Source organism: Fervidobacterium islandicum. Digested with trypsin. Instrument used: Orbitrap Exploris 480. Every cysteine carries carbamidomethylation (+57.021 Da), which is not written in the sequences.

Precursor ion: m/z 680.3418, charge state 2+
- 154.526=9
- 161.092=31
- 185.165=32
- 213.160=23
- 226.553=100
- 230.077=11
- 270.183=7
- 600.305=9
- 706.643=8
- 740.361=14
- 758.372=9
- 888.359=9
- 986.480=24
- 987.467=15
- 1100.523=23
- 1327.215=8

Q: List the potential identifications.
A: VLGADGSGTLDNVAA
Confidence in the match: very strong, 99%
Runners-up: none

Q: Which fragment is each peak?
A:
161.092 → y2
185.165 → a2
213.160 → b2
230.077 → int. DN
270.183 → b3
600.305 → b7
740.361 → b9-H2O
758.372 → b9
986.480 → b11
1100.523 → b12

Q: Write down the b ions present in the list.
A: b2, b3, b7, b9, b11 and b12.

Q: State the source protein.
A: S8 family serine peptidase (NA23_05775, A0AAI8CLQ9), residues 225 to 239.

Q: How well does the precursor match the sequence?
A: Theoretical m/z = 680.3412, thus error = +0.9 ppm.